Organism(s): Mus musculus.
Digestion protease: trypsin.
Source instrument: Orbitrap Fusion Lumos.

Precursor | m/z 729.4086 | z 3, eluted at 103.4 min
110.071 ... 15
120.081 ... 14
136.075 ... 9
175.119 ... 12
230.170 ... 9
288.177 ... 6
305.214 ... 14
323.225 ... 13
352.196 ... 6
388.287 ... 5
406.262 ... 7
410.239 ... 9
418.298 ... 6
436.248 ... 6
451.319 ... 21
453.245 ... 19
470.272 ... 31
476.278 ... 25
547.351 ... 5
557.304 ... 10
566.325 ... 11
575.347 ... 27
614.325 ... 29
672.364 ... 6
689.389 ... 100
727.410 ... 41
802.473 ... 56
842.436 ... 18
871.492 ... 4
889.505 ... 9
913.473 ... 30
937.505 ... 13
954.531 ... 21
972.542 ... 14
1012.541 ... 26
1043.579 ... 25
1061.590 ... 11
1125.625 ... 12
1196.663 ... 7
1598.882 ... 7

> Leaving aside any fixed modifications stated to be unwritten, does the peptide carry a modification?
Yes, modified as follows: a TMTpro tag on the N-terminus.

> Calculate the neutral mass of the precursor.
Evaluating 3 × (m/z − 1.00728) gives 2185.204 Da.

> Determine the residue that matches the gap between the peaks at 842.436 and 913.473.
The residue mass of alanine (A) is 71.037, which matches the gap of 71.037.

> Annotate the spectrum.
175.119	y_1+
305.214	intact tag
453.245	y_4-NH3+
470.272	y_4+
476.278	b_2+
547.351	a_3+
557.304	y_5+
575.347	b_3+
614.325	y_6+
672.364	b_4-NH3+
689.389	b_4+
727.410	y_7+
802.473	b_5+
842.436	y_8+
871.492	b_6-H2O+
889.505	b_6+
913.473	y_9+
972.542	b_7-H2O+
1012.541	y_10+
1043.579	b_8-H2O+
1061.590	b_8+
1125.625	y_11+
1196.663	y_12+

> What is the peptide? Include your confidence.
1) [TMTpro]-GNVNLSTAIVADLGSPPTR (confident, 99%)

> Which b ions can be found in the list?
b2, b3, b4, b5, b6 and b8.

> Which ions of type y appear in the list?
y1, y4, y5, y6, y7, y8, y9, y10, y11 and y12.

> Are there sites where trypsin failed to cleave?
No missed sites.